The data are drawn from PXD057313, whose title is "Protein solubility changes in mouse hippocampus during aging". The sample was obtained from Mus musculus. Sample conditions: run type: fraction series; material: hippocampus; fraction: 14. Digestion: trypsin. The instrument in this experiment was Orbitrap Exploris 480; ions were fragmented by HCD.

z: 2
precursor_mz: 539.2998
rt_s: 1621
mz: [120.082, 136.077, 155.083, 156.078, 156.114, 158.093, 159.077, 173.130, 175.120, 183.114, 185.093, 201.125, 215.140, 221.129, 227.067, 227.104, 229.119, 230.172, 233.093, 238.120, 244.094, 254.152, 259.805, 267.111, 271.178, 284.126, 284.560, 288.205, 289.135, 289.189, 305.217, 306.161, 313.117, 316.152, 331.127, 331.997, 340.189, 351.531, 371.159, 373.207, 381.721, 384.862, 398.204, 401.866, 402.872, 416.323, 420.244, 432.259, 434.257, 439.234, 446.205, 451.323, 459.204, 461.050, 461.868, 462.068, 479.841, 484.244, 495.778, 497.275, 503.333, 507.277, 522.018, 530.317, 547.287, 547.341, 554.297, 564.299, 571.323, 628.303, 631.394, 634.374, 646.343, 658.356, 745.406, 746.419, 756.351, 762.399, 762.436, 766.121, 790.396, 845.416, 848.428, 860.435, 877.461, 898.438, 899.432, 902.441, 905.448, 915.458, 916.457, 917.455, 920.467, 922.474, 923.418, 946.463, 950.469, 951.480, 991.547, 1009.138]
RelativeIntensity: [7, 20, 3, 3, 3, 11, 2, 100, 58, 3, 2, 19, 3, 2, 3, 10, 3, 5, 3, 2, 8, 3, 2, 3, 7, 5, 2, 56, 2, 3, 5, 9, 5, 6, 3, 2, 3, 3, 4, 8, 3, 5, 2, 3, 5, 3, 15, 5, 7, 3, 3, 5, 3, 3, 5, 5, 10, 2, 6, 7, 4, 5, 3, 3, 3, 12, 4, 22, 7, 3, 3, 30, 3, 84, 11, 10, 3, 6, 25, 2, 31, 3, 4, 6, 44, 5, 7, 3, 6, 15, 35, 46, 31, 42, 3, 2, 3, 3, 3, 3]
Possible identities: {"[TMTpro]-DSGPELR": "very likely"}
Modifications: a TMTpro tag on the N-terminus | Molecular formula: C39[13C]7H77N11[15N]2O16 | Monoisotopic mass: 1076.5787 Da | Precursor error: +5.9 ppm | Explained intensity: 32% | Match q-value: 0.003 | Neutral mass: 1076.585 Da | Order not fixed by the main ion series: P4-E5
Peak assignments:
* 158.093 = y1-NH3
* 175.120 = y1
* 271.178 = y2-NH3
* 284.126 = int GPE
* 288.205 = y2
* 305.217 = cleaved tag
* 340.189 = int PEL
* 371.159 = int SGPE
* 420.244 = b1
* 497.275 = y4-NH3
* 507.277 = b2
* 554.297 = y5-NH3
* 564.299 = b3
* 571.323 = y5
* 658.356 = y6
* 762.399 = a5
* 790.396 = b5